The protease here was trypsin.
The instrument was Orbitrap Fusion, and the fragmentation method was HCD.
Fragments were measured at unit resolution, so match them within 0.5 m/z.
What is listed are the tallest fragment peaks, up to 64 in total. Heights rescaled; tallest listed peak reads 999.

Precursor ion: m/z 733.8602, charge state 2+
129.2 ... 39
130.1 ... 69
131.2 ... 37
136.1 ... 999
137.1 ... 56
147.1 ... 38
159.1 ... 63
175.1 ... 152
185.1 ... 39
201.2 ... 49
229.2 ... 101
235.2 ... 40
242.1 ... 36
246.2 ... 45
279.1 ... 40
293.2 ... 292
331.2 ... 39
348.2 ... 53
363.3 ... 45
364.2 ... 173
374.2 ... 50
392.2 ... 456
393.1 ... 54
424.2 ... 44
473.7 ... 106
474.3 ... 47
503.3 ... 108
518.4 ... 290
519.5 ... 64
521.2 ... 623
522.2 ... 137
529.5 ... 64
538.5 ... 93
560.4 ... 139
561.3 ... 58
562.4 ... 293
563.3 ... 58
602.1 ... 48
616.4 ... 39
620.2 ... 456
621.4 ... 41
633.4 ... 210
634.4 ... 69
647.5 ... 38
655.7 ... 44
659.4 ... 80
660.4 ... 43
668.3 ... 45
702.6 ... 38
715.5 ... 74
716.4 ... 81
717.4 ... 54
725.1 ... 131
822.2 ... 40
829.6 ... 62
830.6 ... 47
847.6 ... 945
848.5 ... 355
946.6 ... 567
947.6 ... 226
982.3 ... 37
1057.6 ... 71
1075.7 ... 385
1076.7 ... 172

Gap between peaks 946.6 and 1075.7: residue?
Taking the difference yields 129.1, in agreement with glutamate (E), residue mass 129.0.

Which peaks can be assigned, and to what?
m/z 175.1: y1 +R
m/z 518.4: y4 +SQK
m/z 633.4: y5 +D
m/z 847.6: y7 +LT
m/z 946.6: y8 +V
m/z 473.7: y8^2+
m/z 1075.7: y9 +E
m/z 538.5: y9^2+
m/z 229.2: b2 +[Formyl]-EA
m/z 392.2: b3 +Y
m/z 521.2: b4 +E
m/z 616.4: y5-NH3
m/z 829.6: y7-H2O
m/z 1057.6: y9-H2O
m/z 374.2: b3-H2O
m/z 503.3: b4-H2O
m/z 715.5: b6-H2O
m/z 130.1: a1
m/z 201.2: a2
m/z 364.2: a3
m/z 620.2: b5 or y10^2+
m/z 716.4: y6-H2O or b6-NH3
m/z 725.1: p-H2O^2+
m/z 136.1: immonium Y
m/z 393.1: b3 M+1
m/z 519.5: y4 M+1
m/z 522.2: b4 M+1
m/z 634.4: y5 M+1
m/z 848.5: y7 M+1
m/z 947.6: y8 M+1
m/z 1076.7: y9 M+1

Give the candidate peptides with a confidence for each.
1. [Formyl]-EAYEVLTDSQKR (0.85)

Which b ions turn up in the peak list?
b2, b3 and b4.

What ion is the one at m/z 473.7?
You are looking at y8^2+ at m/z 473.7, which corresponds to the last 8 residues (VLTDSQKR), charge 2+.